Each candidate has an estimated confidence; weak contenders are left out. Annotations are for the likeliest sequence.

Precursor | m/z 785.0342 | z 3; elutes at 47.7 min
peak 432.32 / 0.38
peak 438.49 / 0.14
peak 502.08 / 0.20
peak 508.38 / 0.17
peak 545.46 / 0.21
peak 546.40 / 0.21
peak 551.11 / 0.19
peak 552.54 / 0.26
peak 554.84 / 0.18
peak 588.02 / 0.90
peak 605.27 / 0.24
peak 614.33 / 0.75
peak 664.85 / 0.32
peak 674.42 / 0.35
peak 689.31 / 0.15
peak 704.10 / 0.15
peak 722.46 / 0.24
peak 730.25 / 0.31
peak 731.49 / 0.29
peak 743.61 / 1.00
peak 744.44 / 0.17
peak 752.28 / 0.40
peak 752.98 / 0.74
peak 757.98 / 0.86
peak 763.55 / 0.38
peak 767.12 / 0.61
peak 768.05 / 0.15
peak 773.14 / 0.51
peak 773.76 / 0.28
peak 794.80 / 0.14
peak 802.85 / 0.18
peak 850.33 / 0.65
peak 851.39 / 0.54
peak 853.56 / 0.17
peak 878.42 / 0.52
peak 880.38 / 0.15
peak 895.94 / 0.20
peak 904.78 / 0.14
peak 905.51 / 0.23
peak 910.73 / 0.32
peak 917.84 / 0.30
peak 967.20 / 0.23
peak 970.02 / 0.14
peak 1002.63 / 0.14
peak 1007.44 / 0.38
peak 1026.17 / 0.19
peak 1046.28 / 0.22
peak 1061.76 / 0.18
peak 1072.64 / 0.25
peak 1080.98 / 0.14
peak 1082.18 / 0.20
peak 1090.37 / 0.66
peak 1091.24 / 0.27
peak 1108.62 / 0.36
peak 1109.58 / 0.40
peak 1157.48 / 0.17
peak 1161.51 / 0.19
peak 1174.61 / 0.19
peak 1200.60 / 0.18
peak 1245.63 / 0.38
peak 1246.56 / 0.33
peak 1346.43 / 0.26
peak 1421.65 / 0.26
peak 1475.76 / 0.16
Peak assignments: 432.32 = y3; 502.08 = b5; 545.46 = y4; 554.84 = y9^2+; 588.02 = b11^2+; 614.33 = b12-H2O^2+; 664.85 = b13-H2O^2+; 674.42 = y5; 704.10 = y12^2+; 722.46 = b7; 752.28 = y13^2+; 850.33 = b8; 878.42 = y7; 895.94 = b17-H2O^2+; 967.20 = y17-H2O^2+; 1002.63 = y18-H2O^2+; 1007.44 = y8; 1046.28 = y19-H2O^2+; 1080.98 = b20-H2O^2+; 1090.37 = b20^2+; 1108.62 = y9; 1174.61 = b11; 1245.63 = b12; 1246.56 = b12 isotope; 1475.76 = b14
Possible sequences:
* M[+15.9949]PSAVGYQPNLATEM[+15.9949]GELQER [secure]
PTMs: oxidation on M1 and oxidation on M15
Formula: C98H157N27O36S2
Theoretical neutral mass: 2352.0726 Da
Error: +3.5 ppm
Share of listed intensity explained: 43%
Cleavages seen: 12 of 20
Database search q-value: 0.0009
Order taken from the database: M1-V5, G6-Y7, N10-L11, M15-G16, Q19-E20

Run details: Organism: Granulicella sp. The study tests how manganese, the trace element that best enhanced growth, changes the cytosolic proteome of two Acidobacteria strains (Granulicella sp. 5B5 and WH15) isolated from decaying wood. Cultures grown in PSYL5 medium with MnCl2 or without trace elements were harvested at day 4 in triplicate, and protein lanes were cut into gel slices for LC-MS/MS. Recorded for this sample: strain: WH15; genome: CP042596; material: cells (cytosolic protein extract); time: day 4 of growth; medium: PSYL5 medium. Proteins were subjected to digestion with trypsin. Recorded with CID fragmentation (instrument: LTQ Orbitrap Velos). The fragment scans are low resolution (about ±0.5 m/z).